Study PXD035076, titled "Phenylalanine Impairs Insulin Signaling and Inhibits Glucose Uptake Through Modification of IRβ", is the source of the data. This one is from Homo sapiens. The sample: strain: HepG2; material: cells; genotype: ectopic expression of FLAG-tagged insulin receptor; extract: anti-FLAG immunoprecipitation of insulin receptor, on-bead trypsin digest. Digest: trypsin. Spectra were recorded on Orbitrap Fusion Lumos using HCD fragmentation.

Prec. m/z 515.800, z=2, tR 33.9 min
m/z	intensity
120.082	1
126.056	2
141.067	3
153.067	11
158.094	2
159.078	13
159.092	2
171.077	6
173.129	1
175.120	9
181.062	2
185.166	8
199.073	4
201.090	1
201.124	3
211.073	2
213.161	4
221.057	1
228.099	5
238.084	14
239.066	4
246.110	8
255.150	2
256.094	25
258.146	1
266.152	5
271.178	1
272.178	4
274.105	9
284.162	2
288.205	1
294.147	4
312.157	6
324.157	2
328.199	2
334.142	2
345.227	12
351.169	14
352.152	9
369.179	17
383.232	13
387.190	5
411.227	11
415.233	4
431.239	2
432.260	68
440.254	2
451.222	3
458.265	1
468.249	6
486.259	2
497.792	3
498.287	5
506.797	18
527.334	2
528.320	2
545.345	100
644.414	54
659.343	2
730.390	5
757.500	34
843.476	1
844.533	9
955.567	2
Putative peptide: [Carbamidomethyl]-ESLVISGLR
Confidence: low, 55%
Also possible: E[Carbamidomethyl]SLVISGLR (very low, 35%)
Source protein: Insulin receptor (INSR, P06213); Taxon: Homo sapiens
Labelled peaks, assuming the first: 158.094: y1-NH3; 159.078: a1; 173.129: int(SL-CO); 175.120: y1; 185.166: int(LV-CO); 201.124: int(SL); 213.161: int(LV); 246.110: a2; 256.094: b2-H2O; 258.146: int(ISG); 271.178: y2-NH3; 274.105: b2; 288.205: y2; 328.199: y3-NH3; 345.227: y3; 369.179: b3-H2O; 387.190: b3; 415.233: y4-NH3; 432.260: y4; 458.265: a4; 468.249: b4-H2O; 486.259: b4; 506.797: precursor-H2O^2; 527.334: y5-H2O; 528.320: y5-NH3; 545.345: y5; 644.414: y6; 757.500: y7; 844.533: y8